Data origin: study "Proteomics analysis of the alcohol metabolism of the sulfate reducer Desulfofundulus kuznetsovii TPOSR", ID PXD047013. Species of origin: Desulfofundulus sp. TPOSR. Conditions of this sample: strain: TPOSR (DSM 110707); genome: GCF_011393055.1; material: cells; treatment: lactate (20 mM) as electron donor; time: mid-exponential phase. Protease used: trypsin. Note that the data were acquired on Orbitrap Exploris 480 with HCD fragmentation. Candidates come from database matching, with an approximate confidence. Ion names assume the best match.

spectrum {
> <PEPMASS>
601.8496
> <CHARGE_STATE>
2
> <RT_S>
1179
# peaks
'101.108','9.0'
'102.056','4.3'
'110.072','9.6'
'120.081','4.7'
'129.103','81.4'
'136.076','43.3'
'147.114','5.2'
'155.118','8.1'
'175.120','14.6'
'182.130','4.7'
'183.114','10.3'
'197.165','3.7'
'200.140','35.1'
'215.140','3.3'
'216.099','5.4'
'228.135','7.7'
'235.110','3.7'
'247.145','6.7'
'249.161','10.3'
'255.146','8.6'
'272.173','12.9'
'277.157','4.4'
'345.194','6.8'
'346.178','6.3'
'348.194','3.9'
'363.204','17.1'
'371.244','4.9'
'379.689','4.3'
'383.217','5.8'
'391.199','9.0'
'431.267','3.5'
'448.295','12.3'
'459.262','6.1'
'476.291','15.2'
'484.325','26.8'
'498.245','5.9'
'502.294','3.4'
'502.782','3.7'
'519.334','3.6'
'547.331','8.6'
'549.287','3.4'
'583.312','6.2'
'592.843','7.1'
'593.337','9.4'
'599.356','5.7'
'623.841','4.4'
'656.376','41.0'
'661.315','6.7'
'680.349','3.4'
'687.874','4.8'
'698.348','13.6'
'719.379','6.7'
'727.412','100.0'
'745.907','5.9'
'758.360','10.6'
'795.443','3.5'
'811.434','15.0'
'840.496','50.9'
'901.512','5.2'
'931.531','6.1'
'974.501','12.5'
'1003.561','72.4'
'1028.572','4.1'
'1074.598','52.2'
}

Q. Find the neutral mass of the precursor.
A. (m/z − 1.00728) × 2 = 1201.685 Da.

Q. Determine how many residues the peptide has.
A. Residues: 11.

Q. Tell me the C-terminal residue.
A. That is arginine (R).

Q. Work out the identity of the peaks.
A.
m/z 727.412: y7
m/z 1003.561: y9
m/z 1074.598: y10
m/z 840.496: y8
m/z 136.076: imm. Y
m/z 656.376: y6
m/z 200.140: b2
m/z 484.325: y4
m/z 363.204: b3
m/z 476.291: b4
m/z 175.120: y1
m/z 272.173: y2
m/z 448.295: a4
m/z 183.114: b2-NH3
m/z 249.161: int YI-CO
m/z 593.337: precursor-NH3++
m/z 101.108: a1
m/z 255.146: y2-NH3
m/z 547.331: b5
m/z 592.843: precursor-H2O++
m/z 345.194: b3-H2O
m/z 719.379: b7
m/z 346.178: b3-NH3
m/z 459.262: b4-NH3
m/z 931.531: b9
m/z 599.356: y5
m/z 371.244: y3
m/z 182.130: b2-H2O
m/z 277.157: int YI
m/z 1028.572: b10
m/z 348.194: int AYI
m/z 235.110: int AY
m/z 519.334: a5

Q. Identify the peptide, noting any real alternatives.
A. KAYIAGDIVPR, 99%